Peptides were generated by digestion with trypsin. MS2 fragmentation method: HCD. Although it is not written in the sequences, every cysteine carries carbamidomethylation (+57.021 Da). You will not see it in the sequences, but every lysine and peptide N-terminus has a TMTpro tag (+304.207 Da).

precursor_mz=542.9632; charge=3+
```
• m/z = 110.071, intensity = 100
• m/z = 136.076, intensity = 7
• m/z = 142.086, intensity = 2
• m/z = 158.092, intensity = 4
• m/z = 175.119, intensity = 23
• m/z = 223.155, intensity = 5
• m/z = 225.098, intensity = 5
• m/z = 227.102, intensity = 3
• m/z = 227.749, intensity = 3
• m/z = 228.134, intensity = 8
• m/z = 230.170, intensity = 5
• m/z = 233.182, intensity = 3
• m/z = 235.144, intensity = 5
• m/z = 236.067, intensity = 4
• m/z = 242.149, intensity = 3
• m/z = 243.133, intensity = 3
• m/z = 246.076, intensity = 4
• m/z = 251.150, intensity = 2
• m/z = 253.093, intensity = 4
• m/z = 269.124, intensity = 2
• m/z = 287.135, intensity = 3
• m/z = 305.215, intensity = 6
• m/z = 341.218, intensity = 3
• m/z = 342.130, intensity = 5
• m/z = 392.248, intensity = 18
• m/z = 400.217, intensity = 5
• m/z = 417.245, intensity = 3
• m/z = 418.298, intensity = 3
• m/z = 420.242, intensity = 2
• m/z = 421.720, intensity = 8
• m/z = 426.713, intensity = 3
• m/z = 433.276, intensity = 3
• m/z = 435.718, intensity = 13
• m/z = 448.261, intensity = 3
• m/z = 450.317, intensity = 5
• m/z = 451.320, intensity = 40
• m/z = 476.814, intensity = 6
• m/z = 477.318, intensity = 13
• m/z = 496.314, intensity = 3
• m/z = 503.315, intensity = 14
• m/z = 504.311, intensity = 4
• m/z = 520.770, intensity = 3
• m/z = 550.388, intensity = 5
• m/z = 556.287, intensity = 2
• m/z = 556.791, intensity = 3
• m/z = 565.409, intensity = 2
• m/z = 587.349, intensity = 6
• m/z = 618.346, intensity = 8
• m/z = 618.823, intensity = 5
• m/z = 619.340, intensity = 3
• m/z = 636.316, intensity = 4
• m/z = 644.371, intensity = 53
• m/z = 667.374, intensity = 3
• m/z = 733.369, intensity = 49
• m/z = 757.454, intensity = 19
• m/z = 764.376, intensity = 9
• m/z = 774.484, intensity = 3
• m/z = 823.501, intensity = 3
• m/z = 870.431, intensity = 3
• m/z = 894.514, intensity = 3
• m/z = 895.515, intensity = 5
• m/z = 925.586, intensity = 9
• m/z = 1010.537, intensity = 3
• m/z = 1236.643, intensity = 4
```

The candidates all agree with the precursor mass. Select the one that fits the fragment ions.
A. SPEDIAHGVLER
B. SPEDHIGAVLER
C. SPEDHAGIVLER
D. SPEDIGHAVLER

The answer is SPEDHIGAVLER, option B.

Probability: 99%
Fragment annotation: 175.119 [y1]; 417.245 [y3]; 587.349 [y5]; 644.371 [y6]; 757.454 [y7]; 894.514 [y8]; 392.248 [b1]; 618.346 [b3]; 733.369 [b4]; 870.431 [b5]; 435.718 [b5++]; 520.770 [b7++]; 556.287 [b8++]; 158.092 [y1-NH3]; 287.135 [y2-NH3]; 400.217 [y3-NH3]; 426.713 [b5-H2O++]; 223.155 [internal-HI-CO]; 225.098 [internal-DH-CO]; 227.102 [internal-PE]; 228.134 [internal-GAV]; 242.149 [internal-IGA]; 243.133 [internal-LE]; 251.150 [internal-HI]; 253.093 [internal-DH]; 341.218 [internal-IGAV]; 342.130 [internal-PED]; 110.071 [imm(H)]; 305.215 [cleaved tag]